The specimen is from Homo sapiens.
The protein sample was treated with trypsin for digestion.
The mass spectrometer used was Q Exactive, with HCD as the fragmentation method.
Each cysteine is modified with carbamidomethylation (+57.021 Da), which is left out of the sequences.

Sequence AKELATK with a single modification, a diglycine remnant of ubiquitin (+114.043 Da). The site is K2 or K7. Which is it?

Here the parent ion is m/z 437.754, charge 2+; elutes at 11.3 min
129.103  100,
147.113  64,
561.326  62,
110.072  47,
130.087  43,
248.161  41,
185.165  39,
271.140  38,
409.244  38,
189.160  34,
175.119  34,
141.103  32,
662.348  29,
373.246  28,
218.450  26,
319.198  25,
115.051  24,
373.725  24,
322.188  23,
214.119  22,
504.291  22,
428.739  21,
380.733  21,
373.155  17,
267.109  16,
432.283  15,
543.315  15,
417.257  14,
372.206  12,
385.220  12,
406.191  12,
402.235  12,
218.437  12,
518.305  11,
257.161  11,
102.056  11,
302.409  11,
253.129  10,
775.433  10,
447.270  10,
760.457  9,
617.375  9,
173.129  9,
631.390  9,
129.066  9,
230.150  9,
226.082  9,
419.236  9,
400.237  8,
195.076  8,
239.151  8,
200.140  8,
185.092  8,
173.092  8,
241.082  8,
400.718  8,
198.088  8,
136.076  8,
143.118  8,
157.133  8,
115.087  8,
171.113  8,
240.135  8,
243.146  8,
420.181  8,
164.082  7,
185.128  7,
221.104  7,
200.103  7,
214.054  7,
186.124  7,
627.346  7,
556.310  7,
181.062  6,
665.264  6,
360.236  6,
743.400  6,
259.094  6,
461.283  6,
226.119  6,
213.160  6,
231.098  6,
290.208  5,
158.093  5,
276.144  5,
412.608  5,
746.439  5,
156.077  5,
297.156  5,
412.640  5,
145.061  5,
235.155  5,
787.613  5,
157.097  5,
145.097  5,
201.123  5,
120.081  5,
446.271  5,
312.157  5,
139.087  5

AK[GG]ELATK, with K2 as the site. When tested against y1 at 147.113, y2 at 248.161 and y5 at 561.326, the placement at K2 holds and the placement at K7 does not.

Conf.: 0.99
Matched peaks: 102.056 [imm. E]; 129.103 [y1-H2O]; 130.087 [y1-NH3]; 147.113 [y1]; 230.150 [y2-H2O]; 248.161 [y2]; 297.156 [b2-NH3]; 319.198 [y3]; 402.235 [y6 2+]; 432.283 [y4]; 543.315 [y5-H2O]; 556.310 [b4]; 561.326 [y5]; 627.346 [b5]